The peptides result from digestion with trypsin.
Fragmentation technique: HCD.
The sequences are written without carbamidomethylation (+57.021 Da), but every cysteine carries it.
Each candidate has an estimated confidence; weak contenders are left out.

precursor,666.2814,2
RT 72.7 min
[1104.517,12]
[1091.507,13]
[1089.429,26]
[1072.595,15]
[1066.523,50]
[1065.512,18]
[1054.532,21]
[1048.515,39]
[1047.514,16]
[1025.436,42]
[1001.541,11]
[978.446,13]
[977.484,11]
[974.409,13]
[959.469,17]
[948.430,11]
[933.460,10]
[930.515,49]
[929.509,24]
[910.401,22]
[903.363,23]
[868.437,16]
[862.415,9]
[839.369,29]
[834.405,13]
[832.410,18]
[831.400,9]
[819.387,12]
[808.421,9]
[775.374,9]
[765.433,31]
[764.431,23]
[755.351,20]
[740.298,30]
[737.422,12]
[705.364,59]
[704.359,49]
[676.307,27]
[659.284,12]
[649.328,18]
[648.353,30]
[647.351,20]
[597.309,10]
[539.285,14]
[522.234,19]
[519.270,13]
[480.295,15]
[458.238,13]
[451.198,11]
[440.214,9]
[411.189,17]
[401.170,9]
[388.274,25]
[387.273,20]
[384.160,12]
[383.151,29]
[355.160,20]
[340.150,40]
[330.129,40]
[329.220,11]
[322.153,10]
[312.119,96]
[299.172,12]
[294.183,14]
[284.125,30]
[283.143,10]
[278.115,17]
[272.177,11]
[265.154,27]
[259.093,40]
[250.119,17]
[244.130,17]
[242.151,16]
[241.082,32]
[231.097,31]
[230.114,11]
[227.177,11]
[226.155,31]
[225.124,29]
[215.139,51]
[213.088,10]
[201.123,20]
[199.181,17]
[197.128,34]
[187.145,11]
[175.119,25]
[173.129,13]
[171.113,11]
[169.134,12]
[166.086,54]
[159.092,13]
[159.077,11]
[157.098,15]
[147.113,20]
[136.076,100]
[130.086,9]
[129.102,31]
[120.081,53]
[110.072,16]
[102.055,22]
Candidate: ELDAYW[Dioxidation]AEM[Oxidation]R, 75%; or something else, 25%
Fragment assignments: y(1) +R = 175.119, y(2) +M[Oxidation] = 322.153, y(3) +E = 451.198, y(4) +A = 522.234, y(5) +W[Dioxidation] = 740.298, y(6) +Y = 903.363, y(7) +A = 974.409, y(8) +D = 1089.429, y(4)-CH4SO = 458.238, y(5)-CH4SO = 676.307, y(6)-CH4SO = 839.369, y(7)-CH4SO = 910.401, y(8)-CH4SO = 1025.436, b(2)-H2O = 225.124, b(3)-H2O = 340.150, b(4)-H2O = 411.189, a(1) = 102.055, a(2) = 215.139, immonium Y = 136.076, immonium W = 159.092